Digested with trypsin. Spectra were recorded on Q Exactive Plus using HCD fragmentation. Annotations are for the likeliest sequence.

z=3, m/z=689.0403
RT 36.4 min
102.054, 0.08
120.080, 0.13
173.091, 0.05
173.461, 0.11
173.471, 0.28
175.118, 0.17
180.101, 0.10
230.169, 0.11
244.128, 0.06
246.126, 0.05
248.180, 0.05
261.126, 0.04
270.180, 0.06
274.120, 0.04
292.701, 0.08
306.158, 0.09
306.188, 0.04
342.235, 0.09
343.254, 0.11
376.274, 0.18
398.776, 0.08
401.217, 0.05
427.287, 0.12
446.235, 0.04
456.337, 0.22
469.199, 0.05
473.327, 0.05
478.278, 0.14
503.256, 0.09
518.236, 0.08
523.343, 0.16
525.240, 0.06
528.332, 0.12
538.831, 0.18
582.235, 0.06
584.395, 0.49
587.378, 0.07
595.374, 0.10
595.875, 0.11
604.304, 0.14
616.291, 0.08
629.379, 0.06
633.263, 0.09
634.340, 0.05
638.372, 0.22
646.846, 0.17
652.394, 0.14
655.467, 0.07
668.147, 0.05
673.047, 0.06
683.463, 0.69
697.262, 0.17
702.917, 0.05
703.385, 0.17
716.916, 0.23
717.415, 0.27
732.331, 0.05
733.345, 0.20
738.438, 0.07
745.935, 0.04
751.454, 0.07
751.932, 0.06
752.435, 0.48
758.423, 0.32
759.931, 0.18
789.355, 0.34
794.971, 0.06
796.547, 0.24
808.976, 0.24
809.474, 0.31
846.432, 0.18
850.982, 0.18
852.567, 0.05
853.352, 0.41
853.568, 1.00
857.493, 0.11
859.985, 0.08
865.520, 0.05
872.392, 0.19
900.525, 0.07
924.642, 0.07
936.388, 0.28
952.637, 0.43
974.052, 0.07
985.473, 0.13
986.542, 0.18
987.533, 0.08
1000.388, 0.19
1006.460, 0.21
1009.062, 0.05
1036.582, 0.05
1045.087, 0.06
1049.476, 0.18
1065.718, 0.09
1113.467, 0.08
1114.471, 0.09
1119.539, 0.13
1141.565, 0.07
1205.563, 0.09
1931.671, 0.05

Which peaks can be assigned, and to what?
y1 +R	175.118
y2 +M	306.158
y4 +M(ox)E	582.235
y5 +D	697.262
y7 +GV	853.352
y8 +M(ox)	1000.388
y9 +L	1113.467
b1 +(tmt)-L	343.254
b2 +I	456.337
b3 +Q	584.395
b4 +V	683.463
b5 +L	796.547
b6 +G	853.568
b7 +V	952.637
b8 +L	1065.718
y4-64	518.236
y5-64	633.263
y6-64	732.331
y7-64	789.355
y8-64	936.388
y9-64	1049.476
y11-64	1205.563
a4	655.467
a7	924.642
VLG internal	270.180
immonium E	102.054
intact tag	230.169
y9 M+1	1114.471

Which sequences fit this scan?
(tmt)-LIQVLGVLM(ox)GVDM(ox)EMR
Chance of being right: 0.90
Other candidates: (tmt)-LIQVLGVLM(ox)GVDMEM(ox)R (0.10)

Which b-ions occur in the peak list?
b1, b2, b3, b4, b5, b6, b7 and b8.

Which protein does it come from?
Putative heat shock protein (CTHT_0055270, G0SBY8, Chaetomium thermophilum), residues 186 to 201.

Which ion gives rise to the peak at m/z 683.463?
The ion b4 gives the peak at m/z 683.463; it corresponds to the first 4 residues (LIQV), charge 1+.